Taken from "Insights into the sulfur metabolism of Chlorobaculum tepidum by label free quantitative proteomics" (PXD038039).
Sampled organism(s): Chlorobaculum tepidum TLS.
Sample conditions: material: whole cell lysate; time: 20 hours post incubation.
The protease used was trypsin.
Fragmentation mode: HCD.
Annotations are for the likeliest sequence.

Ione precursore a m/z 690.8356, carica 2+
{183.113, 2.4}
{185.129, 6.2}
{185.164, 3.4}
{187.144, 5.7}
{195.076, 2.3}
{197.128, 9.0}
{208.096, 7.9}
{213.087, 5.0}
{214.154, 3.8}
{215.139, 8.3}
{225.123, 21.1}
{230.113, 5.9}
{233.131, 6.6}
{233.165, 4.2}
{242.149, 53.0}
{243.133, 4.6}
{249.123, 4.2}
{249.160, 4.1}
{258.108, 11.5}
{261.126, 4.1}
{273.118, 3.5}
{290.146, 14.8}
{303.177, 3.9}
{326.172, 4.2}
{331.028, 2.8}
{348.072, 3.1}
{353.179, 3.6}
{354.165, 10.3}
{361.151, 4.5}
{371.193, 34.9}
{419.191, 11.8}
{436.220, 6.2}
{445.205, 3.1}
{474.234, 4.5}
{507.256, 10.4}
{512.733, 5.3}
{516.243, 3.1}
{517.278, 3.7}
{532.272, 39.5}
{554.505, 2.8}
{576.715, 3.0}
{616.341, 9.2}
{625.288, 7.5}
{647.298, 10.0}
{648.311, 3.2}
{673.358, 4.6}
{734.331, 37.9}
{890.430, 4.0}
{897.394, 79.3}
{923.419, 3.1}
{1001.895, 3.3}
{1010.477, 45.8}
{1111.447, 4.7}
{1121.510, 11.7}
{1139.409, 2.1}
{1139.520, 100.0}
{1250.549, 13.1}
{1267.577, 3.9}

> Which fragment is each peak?
290.146 = y2 | 419.191 = y3 | 532.272 = y4 | 647.298 = y5 | 734.331 = y6 | 897.394 = y7 | 1010.477 = y8 | 1139.520 = y9 | 1267.577 = y10 | 242.149 = b2 | 371.193 = b3 | 273.118 = y2-NH3 | 1121.510 = y9-H2O | 1250.549 = y10-NH3 | 625.288 = y10-H2O++ | 225.123 = b2-NH3 | 353.179 = b3-H2O | 354.165 = b3-NH3 | 214.154 = a2 | 215.139 = internal EI-CO | 230.113 = internal QE-CO | 243.133 = internal EI | 258.108 = internal QE

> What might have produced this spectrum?
1. LQEIYSDLEDR (99%)

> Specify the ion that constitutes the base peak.
What appears at m/z 1139.520 is y9, namely the last 9 residues (EIYSDLEDR), charge 1+.

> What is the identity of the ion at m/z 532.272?
The ion y4 gives the peak at m/z 532.272; it corresponds to the last 4 residues (LEDR), charge 1+.